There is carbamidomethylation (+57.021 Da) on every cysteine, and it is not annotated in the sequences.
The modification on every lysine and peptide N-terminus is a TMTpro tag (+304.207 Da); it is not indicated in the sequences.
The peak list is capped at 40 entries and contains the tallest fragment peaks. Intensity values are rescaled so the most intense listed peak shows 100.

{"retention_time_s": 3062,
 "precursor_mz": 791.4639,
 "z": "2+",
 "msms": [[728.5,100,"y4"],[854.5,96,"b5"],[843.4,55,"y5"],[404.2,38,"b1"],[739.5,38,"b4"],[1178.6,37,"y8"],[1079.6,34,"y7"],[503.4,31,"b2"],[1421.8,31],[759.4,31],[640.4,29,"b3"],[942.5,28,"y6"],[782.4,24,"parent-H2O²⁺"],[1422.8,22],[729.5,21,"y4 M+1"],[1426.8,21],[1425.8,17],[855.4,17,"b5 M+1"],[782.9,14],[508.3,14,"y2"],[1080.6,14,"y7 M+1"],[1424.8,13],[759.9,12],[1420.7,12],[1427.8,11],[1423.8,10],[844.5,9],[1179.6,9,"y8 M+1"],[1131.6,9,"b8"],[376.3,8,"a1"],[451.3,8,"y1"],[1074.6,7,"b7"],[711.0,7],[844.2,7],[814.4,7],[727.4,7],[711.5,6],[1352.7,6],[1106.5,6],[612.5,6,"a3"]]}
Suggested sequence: VVHVN[+0.9840]GYGK (very strong, 99%)
Modified residues: deamidation on N5
Theoretical neutral mass: 1580.9172 Da
Share of listed intensity explained: 71%
Protein match: Dihydrolipoyl dehydrogenase, mitochondrial (DLD, P09622)
Observed mass: 1580.913 Da

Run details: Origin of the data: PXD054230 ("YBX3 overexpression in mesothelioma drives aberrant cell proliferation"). The specimen is from Homo sapiens. The study examines changes in RNA-binding proteins in malignant pleural mesothelioma using orthogonal organic phase separation (OOPS). Interfaces (RNA-bound proteins) and inputs (total proteome) of three patient-derived mesothelioma cell lines and healthy primary control cells grown under standard conditions were TMT-multiplexed and analysed, with each deposited result covering all cell lines. Peptides were produced with trypsin as the protease. Which instrument and fragmentation? Orbitrap Fusion Lumos and CID. Fragment masses are of low resolution, good to about 0.5 m/z.